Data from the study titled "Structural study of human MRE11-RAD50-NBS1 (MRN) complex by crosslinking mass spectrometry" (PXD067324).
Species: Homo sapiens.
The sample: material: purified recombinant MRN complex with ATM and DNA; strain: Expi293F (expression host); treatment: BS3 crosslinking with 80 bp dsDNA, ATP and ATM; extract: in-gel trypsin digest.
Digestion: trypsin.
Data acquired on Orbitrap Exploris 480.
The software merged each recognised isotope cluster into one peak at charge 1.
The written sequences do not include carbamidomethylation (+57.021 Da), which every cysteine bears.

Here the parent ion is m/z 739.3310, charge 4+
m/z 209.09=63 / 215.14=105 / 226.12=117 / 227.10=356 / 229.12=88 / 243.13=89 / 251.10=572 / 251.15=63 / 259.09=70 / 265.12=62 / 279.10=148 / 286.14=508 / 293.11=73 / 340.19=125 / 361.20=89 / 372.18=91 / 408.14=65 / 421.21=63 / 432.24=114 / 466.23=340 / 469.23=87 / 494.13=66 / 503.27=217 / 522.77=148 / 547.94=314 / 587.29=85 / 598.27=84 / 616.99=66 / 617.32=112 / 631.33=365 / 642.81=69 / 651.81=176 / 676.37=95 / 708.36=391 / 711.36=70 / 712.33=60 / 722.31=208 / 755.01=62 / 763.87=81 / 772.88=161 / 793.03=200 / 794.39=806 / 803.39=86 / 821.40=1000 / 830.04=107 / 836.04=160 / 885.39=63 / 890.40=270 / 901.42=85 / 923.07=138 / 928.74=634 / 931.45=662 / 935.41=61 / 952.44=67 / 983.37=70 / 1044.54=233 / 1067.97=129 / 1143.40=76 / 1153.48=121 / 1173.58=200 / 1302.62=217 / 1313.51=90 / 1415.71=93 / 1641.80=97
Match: GLDYENKDW(diox)CPELEELHYQAAWR
Reliability: 0.90
PTMs: dioxidation on W9
Elemental formula: C131H184N34O43S
Calculated monoisotopic mass: 2953.2977 Da
Error: -1.0 ppm
Bonds covered: 20 of 22
Protein's organism: Homo sapiens
Neutral mass: 2953.295 Da
Identified fragments:
m/z 209.09=63 (int. PE-H2O) / 215.14=105 (int. EL-CO) / 226.12=117 (unassigned) / 227.10=356 (int. PE) / 229.12=88 (int. LD) / 243.13=89 (int. EL) / 251.10=572 (int. DY-CO) / 251.15=63 (int. LH) / 259.09=70 (int. EE) / 265.12=62 (int. YE-CO) / 279.10=148 (int. DY) / 286.14=508 (b(3)) / 293.11=73 (int. YE) / 340.19=125 (int. PEL) / 361.20=89 (y(2)) / 372.18=91 (int. ELE) / 408.14=65 (int. DYE) / 421.21=63 (unassigned) / 432.24=114 (y(3)) / 466.23=340 (y(7)++) / 469.23=87 (unassigned) / 494.13=66 (int. DW(diox)C) / 503.27=217 (y(4)) / 522.77=148 (y(8)++) / 547.94=314 (y(13)+++) / 587.29=85 (y(9)++) / 598.27=84 (int. PELEE) / 616.99=66 (unassigned) / 617.32=112 (unassigned) / 631.33=365 (y(5)) / 642.81=69 (y(10)-H2O++) / 651.81=176 (y(10)++) / 676.37=95 (unassigned) / 708.36=391 (y(11)++) / 711.36=70 (int. PELEEL) / 712.33=60 (unassigned) / 722.31=208 (unassigned) / 755.01=62 (y(17)+++) / 763.87=81 (y(12)-H2O++) / 772.88=161 (y(12)++) / 793.03=200 (y(18)+++) / 794.39=806 (y(6)) / 803.39=86 (unassigned) / 821.40=1000 (y(13)++) / 830.04=107 (unassigned) / 836.04=160 (y(19)+++) / 885.39=63 (unassigned) / 890.40=270 (y(20)+++) / 901.42=85 (y(14)++) / 923.07=138 (unassigned) / 928.74=634 (y(21)+++) / 931.45=662 (y(7)) / 935.41=61 (b(8)) / 952.44=67 (unassigned) / 983.37=70 (unassigned) / 1044.54=233 (y(8)) / 1067.97=129 (y(16)++) / 1143.40=76 (unassigned) / 1153.48=121 (b(9)) / 1173.58=200 (y(9)) / 1302.62=217 (y(10)) / 1313.51=90 (b(10)) / 1415.71=93 (y(11)) / 1641.80=97 (y(13))